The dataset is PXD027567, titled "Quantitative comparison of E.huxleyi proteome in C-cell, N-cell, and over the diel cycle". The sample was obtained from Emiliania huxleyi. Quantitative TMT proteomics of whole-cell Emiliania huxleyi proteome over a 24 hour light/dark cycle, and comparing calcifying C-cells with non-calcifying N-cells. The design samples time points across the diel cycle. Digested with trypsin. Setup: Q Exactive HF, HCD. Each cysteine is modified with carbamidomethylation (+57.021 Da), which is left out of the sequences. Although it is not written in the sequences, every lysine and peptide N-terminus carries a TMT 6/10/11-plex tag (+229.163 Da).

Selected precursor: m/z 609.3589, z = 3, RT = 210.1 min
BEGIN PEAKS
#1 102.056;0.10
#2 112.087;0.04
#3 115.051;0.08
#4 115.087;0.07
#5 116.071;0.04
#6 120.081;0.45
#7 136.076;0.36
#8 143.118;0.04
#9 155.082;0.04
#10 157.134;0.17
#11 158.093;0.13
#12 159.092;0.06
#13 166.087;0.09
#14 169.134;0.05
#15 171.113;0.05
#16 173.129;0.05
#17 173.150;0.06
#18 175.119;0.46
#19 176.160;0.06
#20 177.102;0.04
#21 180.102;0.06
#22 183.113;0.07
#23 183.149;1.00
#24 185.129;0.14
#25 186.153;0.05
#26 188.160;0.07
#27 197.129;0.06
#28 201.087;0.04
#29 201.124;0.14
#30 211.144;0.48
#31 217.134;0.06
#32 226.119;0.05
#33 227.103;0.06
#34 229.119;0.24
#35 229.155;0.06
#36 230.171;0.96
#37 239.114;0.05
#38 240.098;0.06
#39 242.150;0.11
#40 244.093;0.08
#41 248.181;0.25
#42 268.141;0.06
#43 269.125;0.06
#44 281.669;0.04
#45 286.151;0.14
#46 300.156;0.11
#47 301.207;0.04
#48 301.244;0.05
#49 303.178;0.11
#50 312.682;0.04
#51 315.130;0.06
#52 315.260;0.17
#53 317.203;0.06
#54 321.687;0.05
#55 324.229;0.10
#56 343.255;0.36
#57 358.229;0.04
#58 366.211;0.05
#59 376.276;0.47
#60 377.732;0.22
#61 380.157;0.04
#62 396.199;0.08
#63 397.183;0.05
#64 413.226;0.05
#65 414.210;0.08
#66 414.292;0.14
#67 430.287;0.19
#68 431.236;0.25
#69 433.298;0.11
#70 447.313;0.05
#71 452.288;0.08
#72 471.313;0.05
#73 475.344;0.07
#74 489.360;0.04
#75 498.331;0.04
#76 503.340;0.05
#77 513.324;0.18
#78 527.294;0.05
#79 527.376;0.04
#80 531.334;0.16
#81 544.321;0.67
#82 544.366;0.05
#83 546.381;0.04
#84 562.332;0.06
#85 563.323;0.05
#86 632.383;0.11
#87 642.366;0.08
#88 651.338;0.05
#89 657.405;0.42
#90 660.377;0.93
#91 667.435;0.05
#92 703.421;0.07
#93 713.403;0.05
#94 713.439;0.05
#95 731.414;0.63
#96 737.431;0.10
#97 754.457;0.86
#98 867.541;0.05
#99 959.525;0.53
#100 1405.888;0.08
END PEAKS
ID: LSTEALDIPLLQQR
Estimated probability: 99%
PTMs: only the fixed ones; Molecular formula: C78[13C]4H141N20[15N]O25; Precursor mass error: +2.0 ppm; Protein: F-ATPase gamma subunit (ATPase, R1DKU4); Residues: 97-110; Protein's organism: Emiliania huxleyi; Observed mass: 1825.055 Da; Residues the ladder does not order: L6-D7
Explained peaks: 102.056 (Imm-E), 112.087 (Imm-R-NH3), 157.134 (AL-CO internal), 158.093 (y1-NH3+), 175.119 (y1+), 183.149 (IP-CO internal), 185.129 (AL internal), 201.087 (EA internal), 201.124 (LD-CO internal), 211.144 (IP internal), 229.119 (LD internal), 230.171 (whole tag), 242.150 (LQ internal), 286.151 (y2-NH3+), 300.156 (ALD internal), 303.178 (y2+), 315.260 (a1+), 324.229 (IPL internal), 343.255 (b1+), 377.732 (y6++), 413.226 (y3-H2O+), 414.210 (y3-NH3+), 430.287 (b2+), 431.236 (y3+), 452.288 (PLLQ internal), 503.340 (a3+), 513.324 (b3-H2O+), 527.294 (y4-NH3+), 531.334 (b3+), 544.321 (y4+), 632.383 (a4+), 642.366 (b4-H2O+), 657.405 (y5+), 660.377 (b4+), 703.421 (a5+), 713.403 (b5-H2O+), 731.414 (b5+), 737.431 (y6-NH3+), 754.457 (y6+), 867.541 (y7+), 959.525 (b7+)